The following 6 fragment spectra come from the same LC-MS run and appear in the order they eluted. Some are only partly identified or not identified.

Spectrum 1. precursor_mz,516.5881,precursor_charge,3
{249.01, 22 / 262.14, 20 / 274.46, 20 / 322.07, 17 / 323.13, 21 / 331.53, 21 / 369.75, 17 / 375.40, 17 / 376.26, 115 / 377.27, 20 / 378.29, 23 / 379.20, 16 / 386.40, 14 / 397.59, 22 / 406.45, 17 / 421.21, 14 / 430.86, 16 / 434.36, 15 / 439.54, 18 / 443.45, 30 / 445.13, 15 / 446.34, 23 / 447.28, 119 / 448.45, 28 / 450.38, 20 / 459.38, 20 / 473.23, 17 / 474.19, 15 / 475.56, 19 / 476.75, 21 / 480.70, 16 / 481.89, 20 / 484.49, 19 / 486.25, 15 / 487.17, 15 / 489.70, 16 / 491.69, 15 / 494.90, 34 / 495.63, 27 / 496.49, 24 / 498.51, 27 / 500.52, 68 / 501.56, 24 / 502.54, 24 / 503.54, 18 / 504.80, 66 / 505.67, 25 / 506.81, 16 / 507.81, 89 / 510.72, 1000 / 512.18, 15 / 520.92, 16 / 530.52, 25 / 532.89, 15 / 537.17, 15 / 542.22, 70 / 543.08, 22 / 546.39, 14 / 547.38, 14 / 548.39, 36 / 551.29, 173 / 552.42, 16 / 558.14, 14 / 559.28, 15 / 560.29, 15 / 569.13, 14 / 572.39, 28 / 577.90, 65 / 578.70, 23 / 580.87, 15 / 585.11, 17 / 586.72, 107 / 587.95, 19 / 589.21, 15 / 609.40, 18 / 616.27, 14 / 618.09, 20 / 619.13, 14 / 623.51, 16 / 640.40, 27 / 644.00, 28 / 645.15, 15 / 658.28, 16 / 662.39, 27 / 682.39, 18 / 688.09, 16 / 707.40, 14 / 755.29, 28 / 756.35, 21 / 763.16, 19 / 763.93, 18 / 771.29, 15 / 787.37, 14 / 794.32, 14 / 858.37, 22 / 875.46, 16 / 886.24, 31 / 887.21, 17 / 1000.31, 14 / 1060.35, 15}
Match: IHMGSC[+57.0215]AENTAK[+229.1629] (good)
Molecular formula: C60[13C]4H107N18[15N]O21S2
Theoretical neutral mass: 1546.7435 Da
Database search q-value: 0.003
From protein: Acetyl-CoA acetyltransferase, mitochondrial (ACAT1, P24752)
Position in protein: 191-202
Taxon: Homo sapiens
Assignments:
mz,ion
376.26,y1
447.28,y2
548.39,y3
662.39,y4
886.24,b8
551.29,b10²⁺
586.72,b11²⁺
542.22,b10-H2O²⁺
510.72,parent-H2O³⁺
377.27,y1 13C
448.45,y2 13C
887.21,b8 13C

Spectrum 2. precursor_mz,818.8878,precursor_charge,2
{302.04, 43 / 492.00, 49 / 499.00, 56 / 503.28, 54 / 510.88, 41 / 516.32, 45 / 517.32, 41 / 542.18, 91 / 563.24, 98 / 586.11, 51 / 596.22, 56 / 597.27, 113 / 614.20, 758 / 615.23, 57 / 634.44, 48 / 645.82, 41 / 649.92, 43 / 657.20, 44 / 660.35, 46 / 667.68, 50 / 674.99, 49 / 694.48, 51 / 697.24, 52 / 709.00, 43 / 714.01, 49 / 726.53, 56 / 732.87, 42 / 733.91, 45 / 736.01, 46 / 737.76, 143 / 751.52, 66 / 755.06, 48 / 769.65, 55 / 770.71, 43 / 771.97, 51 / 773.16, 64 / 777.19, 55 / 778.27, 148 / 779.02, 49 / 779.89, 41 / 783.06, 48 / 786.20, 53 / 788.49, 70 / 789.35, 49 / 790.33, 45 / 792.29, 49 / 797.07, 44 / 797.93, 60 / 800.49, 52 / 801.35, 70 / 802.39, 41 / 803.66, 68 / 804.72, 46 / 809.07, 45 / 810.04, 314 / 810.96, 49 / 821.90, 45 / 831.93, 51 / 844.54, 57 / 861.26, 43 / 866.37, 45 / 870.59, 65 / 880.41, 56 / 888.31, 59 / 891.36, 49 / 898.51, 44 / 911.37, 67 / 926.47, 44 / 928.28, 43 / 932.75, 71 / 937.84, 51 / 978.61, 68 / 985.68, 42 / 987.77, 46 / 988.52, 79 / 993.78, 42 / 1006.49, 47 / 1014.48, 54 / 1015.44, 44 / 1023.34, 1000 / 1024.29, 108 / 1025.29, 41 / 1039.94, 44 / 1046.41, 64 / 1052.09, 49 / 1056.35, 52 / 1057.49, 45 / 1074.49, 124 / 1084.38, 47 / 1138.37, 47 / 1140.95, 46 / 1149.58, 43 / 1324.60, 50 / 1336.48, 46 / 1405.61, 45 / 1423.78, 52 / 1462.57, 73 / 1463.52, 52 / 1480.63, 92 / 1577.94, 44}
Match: RGVVSDHC[+57.0215]YPFSGR (firm)
Molecular formula: C70H105N23O21S
Theoretical neutral mass: 1635.7576 Da
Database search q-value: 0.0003
From protein: Tubulointerstitial nephritis antigen-like (TINAGL1, Q9GZM7)
Position in protein: 285-298
Taxon: Homo sapiens
Assignments:
mz,ion
563.24,y5
1023.34,y8
1138.37,y9
1324.60,y11
1480.63,y13
614.20,b6
911.37,b8
1074.49,b9
596.22,b6-H2O
597.27,b6-NH3
1056.35,b9-H2O
1046.41,a9
810.04,parent-H2O²⁺
615.23,b6 13C
1024.29,y8 13C

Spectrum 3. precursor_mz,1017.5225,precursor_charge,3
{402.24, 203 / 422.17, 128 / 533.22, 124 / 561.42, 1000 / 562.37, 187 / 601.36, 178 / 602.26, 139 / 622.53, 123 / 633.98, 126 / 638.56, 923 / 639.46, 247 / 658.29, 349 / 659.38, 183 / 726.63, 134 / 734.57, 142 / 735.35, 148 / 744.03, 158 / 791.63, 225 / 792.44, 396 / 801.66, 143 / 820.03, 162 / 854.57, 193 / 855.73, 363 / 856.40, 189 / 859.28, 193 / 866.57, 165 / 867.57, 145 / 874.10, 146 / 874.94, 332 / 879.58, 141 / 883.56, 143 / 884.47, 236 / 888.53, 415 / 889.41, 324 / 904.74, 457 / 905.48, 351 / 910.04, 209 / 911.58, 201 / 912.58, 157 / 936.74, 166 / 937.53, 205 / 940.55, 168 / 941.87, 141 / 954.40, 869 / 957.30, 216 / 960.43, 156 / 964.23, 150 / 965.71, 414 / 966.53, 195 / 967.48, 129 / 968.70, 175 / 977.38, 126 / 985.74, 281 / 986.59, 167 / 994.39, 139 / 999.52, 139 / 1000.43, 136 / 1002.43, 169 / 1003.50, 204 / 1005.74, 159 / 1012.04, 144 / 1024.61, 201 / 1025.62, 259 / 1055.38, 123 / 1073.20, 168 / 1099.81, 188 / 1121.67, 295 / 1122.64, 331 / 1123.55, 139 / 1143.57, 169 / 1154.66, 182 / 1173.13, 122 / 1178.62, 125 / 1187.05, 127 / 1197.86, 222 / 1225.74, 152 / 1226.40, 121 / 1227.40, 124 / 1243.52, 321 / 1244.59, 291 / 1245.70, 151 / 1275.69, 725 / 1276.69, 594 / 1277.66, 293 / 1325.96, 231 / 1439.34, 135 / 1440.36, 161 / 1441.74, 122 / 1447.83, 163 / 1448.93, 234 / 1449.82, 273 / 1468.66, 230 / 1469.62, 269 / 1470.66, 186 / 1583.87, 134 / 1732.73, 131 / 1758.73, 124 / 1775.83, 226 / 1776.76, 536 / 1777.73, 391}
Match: [+229.1629]-GDRGENGSP[+15.9949]GAPGAP[+15.9949]GHPGPP[+15.9949]GPVGPAGK[+229.1629] (tentative); or [+229.1629]-GDRGENGSP[+15.9949]GAP[+15.9949]GAPGHPGPP[+15.9949]GPVGPAGK[+229.1629] (speculative)
Assignments for the leading candidate:
mz,ion
601.36,y4
658.29,y5
854.57,y7
911.58,y8
1024.61,y9
1121.67,y10
561.42,y10²⁺
1178.62,y11
1275.69,y12
638.56,y12²⁺
1469.62,y14
855.73,y17²⁺
904.74,y18²⁺
968.70,y20²⁺
402.24,b2
1002.43,b8
1243.52,b11
622.53,b11²⁺
1468.66,b14
820.03,b16²⁺
1775.83,b17
888.53,b17²⁺
936.74,b18²⁺
965.71,b19²⁺
1225.74,b25²⁺
735.35,y14²⁺ or b14²⁺
659.38,y5 13C
1244.59,b11 13C
1276.69,y12 13C
1470.66,y14 13C

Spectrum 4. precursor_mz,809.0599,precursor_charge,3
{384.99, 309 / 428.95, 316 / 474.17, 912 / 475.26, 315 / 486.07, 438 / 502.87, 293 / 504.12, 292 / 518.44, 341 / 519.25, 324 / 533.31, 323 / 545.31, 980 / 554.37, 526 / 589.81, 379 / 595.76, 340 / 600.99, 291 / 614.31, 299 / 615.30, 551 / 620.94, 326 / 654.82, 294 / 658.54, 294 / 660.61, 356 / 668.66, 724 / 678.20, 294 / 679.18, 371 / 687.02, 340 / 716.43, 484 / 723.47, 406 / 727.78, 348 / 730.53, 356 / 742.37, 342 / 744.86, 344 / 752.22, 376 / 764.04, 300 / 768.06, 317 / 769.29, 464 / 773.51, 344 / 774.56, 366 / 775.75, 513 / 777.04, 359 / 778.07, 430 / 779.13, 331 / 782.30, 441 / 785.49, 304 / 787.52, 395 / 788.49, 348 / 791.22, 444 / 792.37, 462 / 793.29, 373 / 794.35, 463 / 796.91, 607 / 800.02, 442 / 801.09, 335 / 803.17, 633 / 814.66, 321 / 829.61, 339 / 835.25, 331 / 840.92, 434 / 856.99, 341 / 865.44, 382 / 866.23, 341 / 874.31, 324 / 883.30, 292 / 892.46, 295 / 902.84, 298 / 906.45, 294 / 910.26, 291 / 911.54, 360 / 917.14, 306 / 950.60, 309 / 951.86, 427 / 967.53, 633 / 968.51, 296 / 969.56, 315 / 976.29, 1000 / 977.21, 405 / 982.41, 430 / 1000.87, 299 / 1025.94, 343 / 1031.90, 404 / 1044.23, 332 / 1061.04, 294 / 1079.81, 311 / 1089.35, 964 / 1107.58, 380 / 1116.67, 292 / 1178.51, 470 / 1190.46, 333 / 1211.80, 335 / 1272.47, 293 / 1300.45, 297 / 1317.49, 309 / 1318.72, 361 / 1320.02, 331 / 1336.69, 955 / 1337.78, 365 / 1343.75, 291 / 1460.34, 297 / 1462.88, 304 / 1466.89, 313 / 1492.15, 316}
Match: [+229.1629]-GAAGP[+15.9949]P[+15.9949]GPP[+15.9949]GAAGTP[+15.9949]GLQGM[+15.9949]P[+15.9949]GER (tentative); or [+229.1629]-GAAGPP[+15.9949]GP[+15.9949]P[+15.9949]GAAGTP[+15.9949]GLQGM[+15.9949]P[+15.9949]GER (speculative)
Assignments for the leading candidate:
mz,ion
474.17,y4
678.20,y6
1089.35,y10
1190.46,y11
769.29,b7
1178.51,b12
589.81,b12²⁺
668.66,b14²⁺
874.31,b18²⁺
902.84,b19²⁺
1300.45,y13-H2O
1061.04,y23-H2O²⁺
976.29,y9 or b20²⁺
803.17,parent-H2O³⁺
475.26,y4 13C

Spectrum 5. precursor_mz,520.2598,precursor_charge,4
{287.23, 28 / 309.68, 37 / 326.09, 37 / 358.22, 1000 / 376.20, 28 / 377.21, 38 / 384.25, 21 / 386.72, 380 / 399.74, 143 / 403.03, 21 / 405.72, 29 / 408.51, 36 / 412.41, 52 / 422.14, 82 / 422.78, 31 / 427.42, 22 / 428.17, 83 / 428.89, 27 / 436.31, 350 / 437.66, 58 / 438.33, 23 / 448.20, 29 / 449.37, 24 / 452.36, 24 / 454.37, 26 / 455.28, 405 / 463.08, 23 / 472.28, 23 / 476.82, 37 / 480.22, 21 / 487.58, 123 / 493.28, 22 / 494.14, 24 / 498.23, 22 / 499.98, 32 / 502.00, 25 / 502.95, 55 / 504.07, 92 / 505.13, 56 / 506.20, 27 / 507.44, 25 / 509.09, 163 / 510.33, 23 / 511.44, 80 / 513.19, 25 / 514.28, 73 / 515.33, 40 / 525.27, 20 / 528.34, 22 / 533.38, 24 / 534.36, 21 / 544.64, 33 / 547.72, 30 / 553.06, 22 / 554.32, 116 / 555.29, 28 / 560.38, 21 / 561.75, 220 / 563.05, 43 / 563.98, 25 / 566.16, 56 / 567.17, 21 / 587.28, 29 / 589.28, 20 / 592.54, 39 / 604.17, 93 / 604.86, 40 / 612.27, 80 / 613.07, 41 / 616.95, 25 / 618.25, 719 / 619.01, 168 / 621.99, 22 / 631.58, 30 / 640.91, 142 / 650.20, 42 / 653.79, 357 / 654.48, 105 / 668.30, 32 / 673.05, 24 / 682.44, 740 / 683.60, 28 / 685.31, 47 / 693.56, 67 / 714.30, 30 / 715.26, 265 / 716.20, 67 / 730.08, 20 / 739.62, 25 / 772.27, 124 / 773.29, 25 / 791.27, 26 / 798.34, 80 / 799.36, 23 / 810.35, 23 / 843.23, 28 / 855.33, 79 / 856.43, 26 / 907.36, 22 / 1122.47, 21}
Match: [+229.1629]-GPP[+15.9949]GPM[+15.9949]GPP[+15.9949]GLAGPP[+15.9949]GESGR (fair); or [+229.1629]-GPP[+15.9949]GP[+15.9949]MGPP[+15.9949]GLAGPP[+15.9949]GESGR (speculative)
Assignments for the leading candidate:
mz,ion
448.20,y4
618.25,y6
715.26,y7
358.22,y7²⁺
772.27,y8
386.72,y8²⁺
422.14,y9²⁺
612.27,y13²⁺
640.91,y14²⁺
714.30,y15²⁺
791.27,y17²⁺
384.25,b2
554.32,b4
798.34,b6
399.74,b6²⁺
855.33,b7
428.17,b7²⁺
1122.47,b10
561.75,b10²⁺
653.79,b12²⁺
682.44,b13²⁺
555.29,b4 13C
716.20,y7 13C
773.29,y8 13C
799.36,b6 13C
856.43,b7 13C

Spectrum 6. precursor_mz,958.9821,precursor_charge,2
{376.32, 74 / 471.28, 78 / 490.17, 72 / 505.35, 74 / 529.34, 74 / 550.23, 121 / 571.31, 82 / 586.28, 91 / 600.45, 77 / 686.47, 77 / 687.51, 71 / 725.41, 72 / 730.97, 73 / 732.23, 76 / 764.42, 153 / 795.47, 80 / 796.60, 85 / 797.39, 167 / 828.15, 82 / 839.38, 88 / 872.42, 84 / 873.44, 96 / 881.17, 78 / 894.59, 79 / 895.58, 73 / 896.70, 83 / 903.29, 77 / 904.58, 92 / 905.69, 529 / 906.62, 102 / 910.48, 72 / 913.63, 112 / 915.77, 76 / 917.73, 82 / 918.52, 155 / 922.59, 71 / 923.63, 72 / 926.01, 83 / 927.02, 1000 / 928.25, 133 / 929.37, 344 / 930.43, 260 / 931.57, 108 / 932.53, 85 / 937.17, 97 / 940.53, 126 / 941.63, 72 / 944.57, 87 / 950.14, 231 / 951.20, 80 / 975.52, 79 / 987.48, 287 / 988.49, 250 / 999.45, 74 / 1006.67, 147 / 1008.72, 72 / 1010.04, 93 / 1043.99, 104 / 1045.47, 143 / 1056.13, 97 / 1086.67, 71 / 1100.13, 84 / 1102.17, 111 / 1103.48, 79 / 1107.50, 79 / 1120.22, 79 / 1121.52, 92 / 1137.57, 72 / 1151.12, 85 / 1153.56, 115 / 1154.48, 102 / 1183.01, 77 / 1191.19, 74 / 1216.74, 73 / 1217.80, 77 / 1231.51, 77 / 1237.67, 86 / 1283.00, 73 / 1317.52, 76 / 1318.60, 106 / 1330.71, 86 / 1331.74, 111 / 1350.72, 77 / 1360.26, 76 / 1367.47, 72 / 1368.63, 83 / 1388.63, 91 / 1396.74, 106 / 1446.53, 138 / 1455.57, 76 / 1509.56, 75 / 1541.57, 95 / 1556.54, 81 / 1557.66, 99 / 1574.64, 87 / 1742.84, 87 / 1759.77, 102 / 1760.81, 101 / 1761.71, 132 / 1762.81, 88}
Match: [+229.1629]-LQGASWDTQN[+0.9840]GPQER (fair)
Assignments:
mz,ion
529.34,y4
586.28,y5
930.43,y8
1045.47,y9
1231.51,y10
1318.60,y11
1446.53,y13
1574.64,y14
471.28,b2
686.47,b5
872.42,b6
987.48,b7
1216.74,b9
1331.74,b10
1388.63,b11
1742.84,b14
1557.66,y14-NH3
571.31,a4
950.14,parent-H2O²⁺
931.57,y8 13C

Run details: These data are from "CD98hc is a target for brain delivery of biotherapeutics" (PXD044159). Sample: Homo sapiens. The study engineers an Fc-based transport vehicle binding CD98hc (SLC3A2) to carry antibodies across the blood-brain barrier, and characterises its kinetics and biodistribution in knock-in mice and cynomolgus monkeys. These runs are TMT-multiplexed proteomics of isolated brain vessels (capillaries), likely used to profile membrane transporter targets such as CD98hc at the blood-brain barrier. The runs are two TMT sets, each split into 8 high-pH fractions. Proteolysis: trypsin. Mass spectrometer: Orbitrap Fusion. Fragmentation method: CID. Fragment m/z values are accurate only to about 0.5.